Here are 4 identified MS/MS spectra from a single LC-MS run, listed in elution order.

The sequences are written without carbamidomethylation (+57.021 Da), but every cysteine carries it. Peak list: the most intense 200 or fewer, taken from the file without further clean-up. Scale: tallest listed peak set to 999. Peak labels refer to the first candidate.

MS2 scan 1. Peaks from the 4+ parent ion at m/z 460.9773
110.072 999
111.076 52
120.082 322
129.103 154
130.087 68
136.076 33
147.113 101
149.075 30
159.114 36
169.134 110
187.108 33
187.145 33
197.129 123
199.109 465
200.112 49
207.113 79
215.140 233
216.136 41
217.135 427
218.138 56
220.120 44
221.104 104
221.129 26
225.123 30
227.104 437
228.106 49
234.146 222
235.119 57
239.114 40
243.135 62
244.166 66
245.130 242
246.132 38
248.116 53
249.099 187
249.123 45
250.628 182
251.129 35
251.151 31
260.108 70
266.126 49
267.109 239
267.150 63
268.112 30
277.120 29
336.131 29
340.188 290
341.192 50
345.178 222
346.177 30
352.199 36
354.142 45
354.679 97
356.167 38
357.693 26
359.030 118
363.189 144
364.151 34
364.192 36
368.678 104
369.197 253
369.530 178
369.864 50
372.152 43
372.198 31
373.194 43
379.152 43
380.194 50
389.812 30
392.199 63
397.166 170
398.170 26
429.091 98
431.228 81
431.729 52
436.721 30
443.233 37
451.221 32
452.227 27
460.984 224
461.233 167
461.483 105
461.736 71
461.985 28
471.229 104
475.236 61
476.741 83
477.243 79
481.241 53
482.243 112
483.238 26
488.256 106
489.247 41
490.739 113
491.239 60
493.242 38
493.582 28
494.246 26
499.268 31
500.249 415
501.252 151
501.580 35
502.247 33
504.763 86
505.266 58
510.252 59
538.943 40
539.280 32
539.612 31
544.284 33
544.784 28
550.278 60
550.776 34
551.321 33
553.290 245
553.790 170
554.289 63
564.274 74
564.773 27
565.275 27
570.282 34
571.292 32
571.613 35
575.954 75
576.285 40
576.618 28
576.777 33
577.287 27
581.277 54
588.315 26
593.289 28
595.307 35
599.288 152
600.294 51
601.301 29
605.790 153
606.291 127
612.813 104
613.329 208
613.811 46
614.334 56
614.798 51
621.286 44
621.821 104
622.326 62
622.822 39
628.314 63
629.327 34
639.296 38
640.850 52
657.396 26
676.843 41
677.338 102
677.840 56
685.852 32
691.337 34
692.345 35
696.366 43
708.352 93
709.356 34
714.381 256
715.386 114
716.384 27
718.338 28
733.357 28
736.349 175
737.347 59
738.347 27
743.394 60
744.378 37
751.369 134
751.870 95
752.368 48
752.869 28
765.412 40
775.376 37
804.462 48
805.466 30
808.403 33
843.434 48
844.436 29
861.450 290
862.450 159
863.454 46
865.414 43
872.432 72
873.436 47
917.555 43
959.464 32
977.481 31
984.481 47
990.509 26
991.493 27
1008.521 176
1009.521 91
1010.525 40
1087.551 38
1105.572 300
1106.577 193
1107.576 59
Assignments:
147.113 → y1 +K
234.146 → y2 +S
363.189 → y3 +E
500.249 → y4 +H
250.628 → y4++
613.329 → y5 +L
714.381 → y6 +T
357.693 → y6++
861.450 → y7 +F
431.228 → y7++
1008.521 → y8 +F
504.763 → y8++
1105.572 → y9 +P
553.290 → y9++
369.197 → y9+++
621.821 → y10++ +H
685.852 → y11++ +Q
751.369 → y12++ +M
538.943 → y13+++ +L
872.432 → y14++ +E
436.721 → y14++++
227.104 → b2 +PE
340.188 → b3 +L
471.229 → b4 +M
599.288 → b5 +Q
736.349 → b6 +H
368.678 → b6++
490.739 → b8++ +PF
564.274 → b9++ +F
614.798 → b10++ +T
129.103 → y1-H2O
130.087 → y1-NH3
216.136 → y2-H2O
345.178 → y3-H2O
482.243 → y4-H2O
696.366 → y6-H2O
843.434 → y7-H2O
990.509 → y8-H2O
991.493 → y8-NH3
544.284 → y9-H2O++
612.813 → y10-H2O++
676.843 → y11-H2O++
677.338 → y11-NH3++
581.277 → b5-H2O
718.338 → b6-H2O
605.790 → b10-H2O++
199.109 → a2
443.233 → a4
571.292 → a5
708.352 → a6
460.984 → prec++++
187.145 → TL-CO internal
197.129 → TL-H2O internal
215.140 → TL internal
217.135 → PF-CO internal
221.129 → FT-CO internal
225.123 → EL-H2O internal
235.119 → HP internal
239.114 → HE-CO internal
243.135 → EL internal
245.130 → PF internal
249.099 → HE-H2O internal
249.123 → FT internal
251.151 → LH internal
260.108 → MQ internal
266.126 → QH internal
267.109 → HE internal
336.131 → HES-H2O internal
352.199 → TLH internal
354.142 → HES internal
373.194 → LMQ internal
380.194 → LHE internal
392.199 → PFF internal
397.166 → MQH internal
481.241 → TLHE internal
499.268 → FTLH internal
510.252 → LMQH internal
743.394 → PFFTLH internal
110.072 → Imm-H
120.082 → Imm-F
111.076 → Imm-H 13C
200.112 → a2 13C
218.138 → PF-CO internal 13C
228.106 → b2 13C
246.132 → PF internal 13C
251.129 → y4++ 13C
268.112 → HE internal 13C
341.192 → b3 13C
364.192 → y3 13C
369.530 → y9+++ 13C
369.864 → y9+++ 13C2
398.170 → MQH internal 13C
431.729 → y7++ 13C
461.233 → prec++++ 13C
461.483 → prec++++ 13C2
461.736 → prec++++ 13C3
491.239 → b8++ 13C
501.252 → y4 13C
505.266 → y8++ 13C
539.280 → y13+++ 13C
539.612 → y13+++ 13C2
544.784 → y9-H2O++ 13C
553.790 → y9++ 13C
554.289 → y9++ 13C2
564.773 → b9++ 13C
565.275 → b9++ 13C2
600.294 → b5 13C
601.301 → b5 13C2
606.291 → b10-H2O++ 13C
614.334 → y5 13C
622.326 → y10++ 13C
677.840 → y11-NH3++ 13C
709.356 → a6 13C
715.386 → y6 13C
716.384 → y6 13C2
737.347 → b6 13C
738.347 → b6 13C2
751.870 → y12++ 13C
752.368 → y12++ 13C2
752.869 → y12++ 13C3
844.436 → y7-H2O 13C
862.450 → y7 13C
863.454 → y7 13C2
1009.521 → y8 13C
1010.525 → y8 13C2
1106.577 → y9 13C
1107.576 → y9 13C2
Hits:
1) PELMQHPFFTLHESK	90%

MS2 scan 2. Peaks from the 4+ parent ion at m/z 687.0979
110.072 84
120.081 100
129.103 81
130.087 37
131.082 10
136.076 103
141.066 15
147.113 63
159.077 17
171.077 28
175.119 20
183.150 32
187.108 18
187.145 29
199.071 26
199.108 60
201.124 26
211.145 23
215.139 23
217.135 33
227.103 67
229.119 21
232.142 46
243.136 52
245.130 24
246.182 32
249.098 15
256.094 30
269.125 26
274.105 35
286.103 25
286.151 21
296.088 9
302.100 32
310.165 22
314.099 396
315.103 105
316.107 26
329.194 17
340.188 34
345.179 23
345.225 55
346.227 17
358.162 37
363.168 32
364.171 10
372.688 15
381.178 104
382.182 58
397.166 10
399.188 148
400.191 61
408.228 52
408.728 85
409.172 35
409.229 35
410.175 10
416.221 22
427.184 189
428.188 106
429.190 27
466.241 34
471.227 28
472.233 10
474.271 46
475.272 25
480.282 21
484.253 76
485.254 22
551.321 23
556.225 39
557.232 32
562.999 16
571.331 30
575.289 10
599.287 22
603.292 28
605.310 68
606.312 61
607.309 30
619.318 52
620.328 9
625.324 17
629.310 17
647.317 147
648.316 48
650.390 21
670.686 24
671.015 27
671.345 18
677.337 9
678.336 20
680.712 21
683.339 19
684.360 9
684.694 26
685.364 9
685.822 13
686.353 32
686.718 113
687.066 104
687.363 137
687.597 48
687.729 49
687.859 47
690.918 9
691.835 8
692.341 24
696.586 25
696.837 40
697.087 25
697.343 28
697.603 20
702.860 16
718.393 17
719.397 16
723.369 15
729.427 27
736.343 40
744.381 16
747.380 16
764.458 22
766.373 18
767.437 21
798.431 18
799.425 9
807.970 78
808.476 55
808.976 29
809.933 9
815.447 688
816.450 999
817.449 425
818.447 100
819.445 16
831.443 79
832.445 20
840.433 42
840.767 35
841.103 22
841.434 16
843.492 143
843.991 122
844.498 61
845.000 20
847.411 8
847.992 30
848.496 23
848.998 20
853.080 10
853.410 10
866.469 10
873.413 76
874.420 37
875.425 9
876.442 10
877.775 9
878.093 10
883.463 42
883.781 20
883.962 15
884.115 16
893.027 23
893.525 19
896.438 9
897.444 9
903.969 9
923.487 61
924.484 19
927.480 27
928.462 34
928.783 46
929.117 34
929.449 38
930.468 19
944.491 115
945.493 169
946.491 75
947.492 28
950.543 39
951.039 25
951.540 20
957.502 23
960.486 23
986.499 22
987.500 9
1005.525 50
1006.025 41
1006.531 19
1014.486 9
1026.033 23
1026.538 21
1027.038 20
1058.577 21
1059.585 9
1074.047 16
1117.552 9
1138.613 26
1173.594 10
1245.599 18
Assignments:
147.113 → y1 +K
246.182 → y2 +V
480.282 → y4 +SF
551.321 → y5 +A
650.390 → y6 +V
866.469 → y8 +TD
923.487 → y9 +G
1138.613 → y11 +SK
702.860 → y13++ +HE
809.933 → y15++ +TL
883.463 → y16++ +F
1005.525 → y18++ +PF
670.686 → y18+++
1074.047 → y19++ +H
840.433 → y22+++ +LMQ
227.103 → b2 +PE
340.188 → b3 +L
471.227 → b4 +M
599.287 → b5 +Q
736.343 → b6 +H
129.103 → y1-H2O
130.087 → y1-NH3
625.324 → y12-H2O++
199.108 → a2
110.072 → Imm-H
120.081 → Imm-F
472.233 → b4 13C
671.015 → y18+++ 13C
671.345 → y18+++ 13C2
840.767 → y22+++ 13C
841.103 → y22+++ 13C2
841.434 → y22+++ 13C3
883.962 → y16++ 13C
924.484 → y9 13C
1006.025 → y18++ 13C
1006.531 → y18++ 13C2
Hits:
1) PELMQHPFFTLHESKGTDVASFVK	90%

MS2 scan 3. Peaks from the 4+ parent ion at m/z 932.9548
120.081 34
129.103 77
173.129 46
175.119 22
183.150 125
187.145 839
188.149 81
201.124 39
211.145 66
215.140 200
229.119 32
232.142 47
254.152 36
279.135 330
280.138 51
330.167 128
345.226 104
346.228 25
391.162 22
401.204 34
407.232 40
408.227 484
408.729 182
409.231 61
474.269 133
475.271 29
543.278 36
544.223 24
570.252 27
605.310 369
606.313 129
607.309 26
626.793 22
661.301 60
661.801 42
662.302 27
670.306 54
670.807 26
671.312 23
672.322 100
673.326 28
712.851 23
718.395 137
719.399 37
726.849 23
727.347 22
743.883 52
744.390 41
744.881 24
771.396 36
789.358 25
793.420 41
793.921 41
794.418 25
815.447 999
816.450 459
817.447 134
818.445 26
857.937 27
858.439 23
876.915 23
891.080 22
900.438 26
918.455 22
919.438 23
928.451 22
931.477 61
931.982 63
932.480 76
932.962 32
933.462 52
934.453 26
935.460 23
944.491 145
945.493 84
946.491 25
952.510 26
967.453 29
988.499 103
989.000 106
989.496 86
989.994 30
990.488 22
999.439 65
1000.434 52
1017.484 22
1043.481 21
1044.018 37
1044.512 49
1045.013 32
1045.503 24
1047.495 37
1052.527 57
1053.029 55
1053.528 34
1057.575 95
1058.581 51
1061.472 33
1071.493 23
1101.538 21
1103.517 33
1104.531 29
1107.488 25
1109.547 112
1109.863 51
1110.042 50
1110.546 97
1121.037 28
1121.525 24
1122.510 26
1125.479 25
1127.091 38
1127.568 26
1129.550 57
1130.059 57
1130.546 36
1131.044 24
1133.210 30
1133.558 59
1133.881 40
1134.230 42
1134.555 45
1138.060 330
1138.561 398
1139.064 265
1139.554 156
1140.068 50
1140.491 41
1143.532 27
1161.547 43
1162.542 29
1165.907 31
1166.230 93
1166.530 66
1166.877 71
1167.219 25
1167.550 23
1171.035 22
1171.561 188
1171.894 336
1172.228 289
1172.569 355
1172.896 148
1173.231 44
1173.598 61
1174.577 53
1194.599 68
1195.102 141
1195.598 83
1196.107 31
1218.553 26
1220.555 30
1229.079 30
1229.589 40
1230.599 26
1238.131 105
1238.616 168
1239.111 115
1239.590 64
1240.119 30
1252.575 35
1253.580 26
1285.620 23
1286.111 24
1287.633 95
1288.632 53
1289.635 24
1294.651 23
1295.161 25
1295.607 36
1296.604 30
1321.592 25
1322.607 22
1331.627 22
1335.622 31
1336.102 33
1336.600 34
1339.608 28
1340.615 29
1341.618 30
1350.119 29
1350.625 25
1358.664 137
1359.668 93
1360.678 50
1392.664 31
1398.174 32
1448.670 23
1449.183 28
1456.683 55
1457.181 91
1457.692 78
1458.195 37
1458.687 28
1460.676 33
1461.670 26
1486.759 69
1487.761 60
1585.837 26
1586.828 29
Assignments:
175.119 → y1 +R
232.142 → y2 +G
345.226 → y3 +L
474.269 → y4 +E
605.310 → y5 +M
718.395 → y6 +I
815.447 → y7 +P
408.227 → y7++
944.491 → y8 +E
1057.575 → y9 +L
1287.633 → y11 +DD
1358.664 → y12 +A
1486.759 → y13 +K
743.883 → y13++
1585.837 → y14 +V
793.420 → y14++
857.937 → y15++ +E
988.499 → y17++ +NF
1052.527 → y18++ +Q
1109.547 → y19++ +N
1138.060 → y20++ +G
1194.599 → y21++ +I
1294.651 → y23++ +IS
1044.018 → y18-NH3++
1129.550 → y20-NH3++
173.129 → IS-CO internal
183.150 → PI-CO internal
201.124 → IS internal
211.145 → PI internal
229.119 → DL internal
391.162 → NFE internal
120.081 → Imm-F
346.228 → y3 13C
408.729 → y7++ 13C
409.231 → y7++ 13C2
475.271 → y4 13C
606.313 → y5 13C
719.399 → y6 13C
744.390 → y13++ 13C
793.921 → y14++ 13C
794.418 → y14++ 13C2
816.450 → y7 13C
817.447 → y7 13C2
818.445 → y7 13C3
858.439 → y15++ 13C
945.493 → y8 13C
946.491 → y8 13C2
989.000 → y17++ 13C
989.496 → y17++ 13C2
989.994 → y17++ 13C3
1044.512 → y18-NH3++ 13C
1045.013 → y18-NH3++ 13C2
1053.029 → y18++ 13C
1053.528 → y18++ 13C2
1058.581 → y9 13C
1110.042 → y19++ 13C
1110.546 → y19++ 13C2
1130.059 → y20-NH3++ 13C
1138.561 → y20++ 13C
1139.064 → y20++ 13C2
1195.102 → y21++ 13C
1195.598 → y21++ 13C2
1196.107 → y21++ 13C3
1288.632 → y11 13C
1289.635 → y11 13C2
1295.161 → y23++ 13C
1359.668 → y12 13C
1360.678 → y12 13C2
1487.761 → y13 13C
1586.828 → y14 13C
Hits:
1) PPRDLDSKACISIGNQNFEVKADDLEPIMELGR with an M+1 precursor	85%
2) something unlisted	15%

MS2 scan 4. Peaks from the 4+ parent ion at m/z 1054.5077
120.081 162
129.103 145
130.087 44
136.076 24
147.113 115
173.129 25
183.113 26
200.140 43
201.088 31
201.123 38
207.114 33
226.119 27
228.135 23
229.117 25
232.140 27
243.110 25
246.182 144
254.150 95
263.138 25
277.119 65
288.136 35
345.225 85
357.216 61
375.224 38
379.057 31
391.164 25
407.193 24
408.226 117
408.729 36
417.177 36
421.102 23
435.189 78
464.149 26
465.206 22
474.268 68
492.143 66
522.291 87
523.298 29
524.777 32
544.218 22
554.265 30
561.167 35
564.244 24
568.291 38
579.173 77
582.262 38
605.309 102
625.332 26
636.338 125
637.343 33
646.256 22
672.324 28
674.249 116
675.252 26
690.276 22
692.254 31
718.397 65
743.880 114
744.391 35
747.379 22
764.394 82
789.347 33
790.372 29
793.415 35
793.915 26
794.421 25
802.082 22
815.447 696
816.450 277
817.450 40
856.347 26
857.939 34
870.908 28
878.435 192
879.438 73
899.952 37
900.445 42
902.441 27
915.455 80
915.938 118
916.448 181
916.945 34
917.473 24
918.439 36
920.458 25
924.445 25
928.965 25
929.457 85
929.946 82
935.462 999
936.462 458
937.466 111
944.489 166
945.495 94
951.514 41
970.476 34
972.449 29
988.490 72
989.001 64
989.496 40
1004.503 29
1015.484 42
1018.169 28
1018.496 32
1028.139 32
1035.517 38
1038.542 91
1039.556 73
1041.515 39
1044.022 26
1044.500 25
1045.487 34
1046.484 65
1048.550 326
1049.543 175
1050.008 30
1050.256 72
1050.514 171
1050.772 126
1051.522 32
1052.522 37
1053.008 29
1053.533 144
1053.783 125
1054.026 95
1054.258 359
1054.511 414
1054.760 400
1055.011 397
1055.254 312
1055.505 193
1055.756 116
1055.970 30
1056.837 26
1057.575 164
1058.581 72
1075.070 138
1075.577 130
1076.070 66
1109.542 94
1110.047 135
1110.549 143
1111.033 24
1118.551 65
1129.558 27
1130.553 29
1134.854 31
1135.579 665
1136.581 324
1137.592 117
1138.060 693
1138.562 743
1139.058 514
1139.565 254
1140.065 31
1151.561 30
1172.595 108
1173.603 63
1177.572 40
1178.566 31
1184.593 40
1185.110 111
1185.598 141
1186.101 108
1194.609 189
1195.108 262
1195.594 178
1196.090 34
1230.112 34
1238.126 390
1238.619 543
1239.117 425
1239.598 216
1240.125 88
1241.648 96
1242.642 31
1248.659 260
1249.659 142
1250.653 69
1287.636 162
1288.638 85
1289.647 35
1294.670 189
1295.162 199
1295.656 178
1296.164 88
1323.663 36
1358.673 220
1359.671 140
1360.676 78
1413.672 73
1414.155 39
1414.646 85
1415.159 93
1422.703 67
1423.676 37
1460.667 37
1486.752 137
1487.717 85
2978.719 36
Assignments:
232.140 → y2 +GR
345.225 → y3 +L
474.268 → y4 +E
605.309 → y5 +M
718.397 → y6 +I
815.447 → y7 +P
408.226 → y7++
944.489 → y8 +E
1057.575 → y9 +L
1172.595 → y10 +D
1287.636 → y11 +D
1358.673 → y12 +A
1486.752 → y13 +K
743.880 → y13++
793.415 → y14++ +V
857.939 → y15++ +E
988.490 → y17++ +NF
1052.522 → y18++ +Q
1109.542 → y19++ +N
1138.060 → y20++ +G
1194.609 → y21++ +I
1238.126 → y22++ +S
1294.670 → y23++ +I
1050.514 → y28+++
870.908 → b16++
1177.572 → b22++
1044.022 → y18-NH3++
1129.558 → y20-NH3++
582.262 → b11-H2O++
1050.008 → prec-H2O++++
1050.256 → prec-NH3++++
1054.511 → prec++++
357.216 → EVK internal
391.164 → NFE internal
120.081 → Imm-F
408.729 → y7++ 13C
793.915 → y14++ 13C
794.421 → y14++ 13C2
816.450 → y7 13C
817.450 → y7 13C2
945.495 → y8 13C
1054.760 → prec++++ 13C
1055.011 → prec++++ 13C2
1055.254 → prec++++ 13C3
1058.581 → y9 13C
1110.047 → y19++ 13C
1110.549 → y19++ 13C2
1138.562 → y20++ 13C
1139.058 → y20++ 13C2
1139.565 → y20++ 13C3
1173.603 → y10 13C
1195.108 → y21++ 13C
1238.619 → y22++ 13C
1239.117 → y22++ 13C2
1288.638 → y11 13C
1289.647 → y11 13C2
1295.162 → y23++ 13C
1295.656 → y23++ 13C2
1296.164 → y23++ 13C3
1359.671 → y12 13C
1360.676 → y12 13C2
Hits:
1) (-17.03)-QTSSTPPRDLDSKACISIGNQNFEVKADDLEPIMELGR	90%

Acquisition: Sample organism: Homo sapiens. Peptides were fragmented with HCD.